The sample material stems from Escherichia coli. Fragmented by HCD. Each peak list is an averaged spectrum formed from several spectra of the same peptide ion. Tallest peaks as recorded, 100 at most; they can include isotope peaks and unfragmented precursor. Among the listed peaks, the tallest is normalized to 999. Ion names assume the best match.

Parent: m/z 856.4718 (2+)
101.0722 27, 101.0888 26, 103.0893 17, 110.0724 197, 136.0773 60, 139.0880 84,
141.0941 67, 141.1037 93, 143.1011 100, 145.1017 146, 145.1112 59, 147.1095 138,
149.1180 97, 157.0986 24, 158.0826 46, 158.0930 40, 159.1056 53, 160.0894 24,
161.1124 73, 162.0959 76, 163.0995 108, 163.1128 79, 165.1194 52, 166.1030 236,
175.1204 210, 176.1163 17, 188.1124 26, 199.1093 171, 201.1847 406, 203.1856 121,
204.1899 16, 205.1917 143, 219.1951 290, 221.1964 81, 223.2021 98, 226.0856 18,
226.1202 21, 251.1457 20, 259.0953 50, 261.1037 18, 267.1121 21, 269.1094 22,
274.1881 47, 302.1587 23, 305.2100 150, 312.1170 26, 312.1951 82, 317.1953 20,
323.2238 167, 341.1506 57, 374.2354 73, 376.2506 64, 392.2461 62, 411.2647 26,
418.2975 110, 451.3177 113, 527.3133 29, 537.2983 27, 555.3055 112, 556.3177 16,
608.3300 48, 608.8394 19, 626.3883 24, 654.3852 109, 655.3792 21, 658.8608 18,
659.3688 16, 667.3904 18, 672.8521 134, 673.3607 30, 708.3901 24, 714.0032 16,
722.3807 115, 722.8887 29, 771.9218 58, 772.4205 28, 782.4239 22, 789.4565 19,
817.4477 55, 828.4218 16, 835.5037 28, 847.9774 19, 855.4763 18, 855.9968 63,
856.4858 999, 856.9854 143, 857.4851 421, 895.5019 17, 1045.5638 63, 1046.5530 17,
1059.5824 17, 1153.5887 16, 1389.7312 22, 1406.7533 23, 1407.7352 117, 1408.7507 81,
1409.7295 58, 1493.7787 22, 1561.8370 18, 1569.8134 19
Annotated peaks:
136.0773 imm. Y
305.2100 intact tag
392.2461 b1+
451.3177 y1+
527.3133 a2+
537.2983 b2-H2O+
555.3055 b2+
556.3177 b2+ isotope
626.3883 a3+
654.3852 b3+
655.3792 b3+ isotope
667.3904 y3+
782.4239 y4+
789.4565 a4+
817.4477 b4+
847.9774 parent-NH3++
856.4858 parent++
856.9854 parent++ isotope
895.5019 y5+
1045.5638 b6+
1046.5530 b6+ isotope
Possible sequences: {"(+304.21)-SYVYLDESK(+304.21)": "90%"}
Cleavages seen: 7 of 8 | Protein: Nitrite reductase (NADH) large subunit (nirB, P08201) | Organism: Escherichia coli | Residues whose order the peaks leave open: E7-S8